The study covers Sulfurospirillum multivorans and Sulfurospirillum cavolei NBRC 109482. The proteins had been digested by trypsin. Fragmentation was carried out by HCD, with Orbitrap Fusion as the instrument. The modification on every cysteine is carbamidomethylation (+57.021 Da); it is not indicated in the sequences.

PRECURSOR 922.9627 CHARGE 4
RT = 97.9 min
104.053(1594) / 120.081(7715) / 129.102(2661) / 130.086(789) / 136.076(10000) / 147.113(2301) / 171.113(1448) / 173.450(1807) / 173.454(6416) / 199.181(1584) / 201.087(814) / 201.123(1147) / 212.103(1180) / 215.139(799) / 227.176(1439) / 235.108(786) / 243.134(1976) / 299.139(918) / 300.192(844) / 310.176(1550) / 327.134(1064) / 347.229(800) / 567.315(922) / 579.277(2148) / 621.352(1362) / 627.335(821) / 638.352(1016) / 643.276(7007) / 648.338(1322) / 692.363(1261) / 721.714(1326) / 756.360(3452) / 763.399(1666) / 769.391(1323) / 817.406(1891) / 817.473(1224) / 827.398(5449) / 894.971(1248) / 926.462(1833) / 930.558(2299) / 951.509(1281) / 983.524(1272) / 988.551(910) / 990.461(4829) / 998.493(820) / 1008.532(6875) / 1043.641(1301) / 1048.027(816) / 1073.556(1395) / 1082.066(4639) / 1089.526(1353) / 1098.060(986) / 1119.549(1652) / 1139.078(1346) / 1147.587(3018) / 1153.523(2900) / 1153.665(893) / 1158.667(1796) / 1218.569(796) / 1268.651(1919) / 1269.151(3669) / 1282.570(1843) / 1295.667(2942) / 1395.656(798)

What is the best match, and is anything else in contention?
VAFFRPVILDGSGADKDINFMLEYYALGM[Oxidation]EYK
Posterior probability: 0.90
Not ruled out: none

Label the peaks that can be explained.
136.076 -> Y immonium, 120.081 -> F immonium, 643.276 -> y5, 1008.532 -> b19 2+, 827.398 -> y7, 990.461 -> y8, 1082.066 -> b20 2+, 1269.151 -> b23 2+ isotope, 756.360 -> y6, 1147.587 -> b21 2+, 1153.523 -> y9, 129.102 -> y1-H2O, 147.113 -> y1, 930.558 -> b8, 579.277 -> y5-CH4SO, 243.134 -> LE internal, 1268.651 -> b23 2+, 1282.570 -> y10, 926.462 -> y8-CH4SO, 1158.667 -> b10, 763.399 -> y7-CH4SO, 104.053 -> M immonium, 199.181 -> IL-CO internal, 310.176 -> y2, 171.113 -> b2, 227.176 -> IL internal, 1073.556 -> b20-NH3 2+, 621.352 -> b5, 1089.526 -> y9-CH4SO, 1139.078 -> b21-NH3 2+, 721.714 -> b20 3+, 1043.641 -> b9, 951.509 -> b18 2+, 692.363 -> y6-CH4SO, 894.971 -> b17 2+, 817.473 -> b7, 327.134 -> YY internal, 299.139 -> YY-CO internal, 215.139 -> LE-CO internal, 1395.656 -> y11, 1218.569 -> y10-CH4SO, 130.086 -> y1-NH3, 235.108 -> YA internal

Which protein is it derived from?
Phosphate acetyltransferase (pta, A0AA86DY27, Sulfurospirillum multivorans), residues 35 to 66.

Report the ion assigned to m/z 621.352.
That's b5 at m/z 621.352, in other words the first 5 residues (VAFFR), charge 1+.

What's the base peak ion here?
The peak at m/z 136.076 is the ion Y immonium, which here means the immonium ion of tyrosine.

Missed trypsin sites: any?
The missed-cleavage count is 1, with no cut after K16.